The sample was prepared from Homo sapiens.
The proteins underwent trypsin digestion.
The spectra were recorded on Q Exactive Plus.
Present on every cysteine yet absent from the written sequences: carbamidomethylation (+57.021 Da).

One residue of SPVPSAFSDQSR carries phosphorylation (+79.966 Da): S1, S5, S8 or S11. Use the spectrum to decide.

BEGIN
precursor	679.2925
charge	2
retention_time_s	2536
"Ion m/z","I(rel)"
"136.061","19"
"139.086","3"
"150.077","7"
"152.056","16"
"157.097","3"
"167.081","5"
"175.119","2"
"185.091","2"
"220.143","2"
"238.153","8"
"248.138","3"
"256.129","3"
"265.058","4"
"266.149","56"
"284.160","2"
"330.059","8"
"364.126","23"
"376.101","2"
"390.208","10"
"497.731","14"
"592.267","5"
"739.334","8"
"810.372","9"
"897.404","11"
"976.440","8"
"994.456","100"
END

With the modification on S1 there is a fit to b3 at 364.126, y9++ at 497.731 and y9 at 994.456; with it on S5 there is not. Judged by b3 at 364.126, y9++ at 497.731 and y9 at 994.456, the fit is to S1 and not to S8. S1, not S11, is consistent with b3 at 364.126, y9++ at 497.731 and y9 at 994.456. Site: S1. Peptide: S[Phospho]PVPSAFSDQSR.

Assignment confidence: very strong
Annotated peaks: y9 (994.456) | b3-H3PO4 (266.149) | b3 (364.126) | y9++ (497.731) | y8 (897.404) | y3 (390.208) | y7 (810.372) | y9-H2O (976.440) | y6 (739.334) | y5 (592.267) | b2-H3PO4 (167.081) | b2 (265.058) | int(PSA) (256.129) | int(PS-CO) (157.097) | int(VPS) (284.160) | int(PS) (185.091) | y1 (175.119)